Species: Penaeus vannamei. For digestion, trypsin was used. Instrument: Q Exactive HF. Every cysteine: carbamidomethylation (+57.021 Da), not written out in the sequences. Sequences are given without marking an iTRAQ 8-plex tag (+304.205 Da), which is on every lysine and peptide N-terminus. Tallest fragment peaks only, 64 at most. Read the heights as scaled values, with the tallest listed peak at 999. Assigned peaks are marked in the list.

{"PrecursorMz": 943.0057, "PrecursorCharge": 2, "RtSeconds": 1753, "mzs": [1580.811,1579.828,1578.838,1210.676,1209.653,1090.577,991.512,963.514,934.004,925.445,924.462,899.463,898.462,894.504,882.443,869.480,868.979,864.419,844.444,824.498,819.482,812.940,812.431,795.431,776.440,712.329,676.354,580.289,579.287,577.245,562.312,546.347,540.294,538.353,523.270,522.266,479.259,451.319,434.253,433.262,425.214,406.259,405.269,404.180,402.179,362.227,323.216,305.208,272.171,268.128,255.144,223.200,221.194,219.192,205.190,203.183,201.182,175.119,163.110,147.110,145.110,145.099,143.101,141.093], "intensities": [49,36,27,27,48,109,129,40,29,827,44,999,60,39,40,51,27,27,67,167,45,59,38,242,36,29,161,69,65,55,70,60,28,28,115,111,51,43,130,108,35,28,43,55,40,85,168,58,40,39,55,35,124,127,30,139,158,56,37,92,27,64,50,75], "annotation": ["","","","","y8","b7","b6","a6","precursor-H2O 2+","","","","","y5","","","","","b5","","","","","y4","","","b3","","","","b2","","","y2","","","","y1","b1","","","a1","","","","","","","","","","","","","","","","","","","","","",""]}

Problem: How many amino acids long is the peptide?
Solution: Residue count: 11.

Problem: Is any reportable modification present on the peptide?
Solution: No reportable modification.

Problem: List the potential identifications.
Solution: EQNPAFVPCSK, 0.99

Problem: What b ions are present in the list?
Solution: b1, b2, b3, b5, b6 and b7.

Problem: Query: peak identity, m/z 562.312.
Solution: It is b2 at m/z 562.312: the first 2 residues (EQ), charge 1+.

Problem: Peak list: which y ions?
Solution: y1, y2, y4, y5 and y8.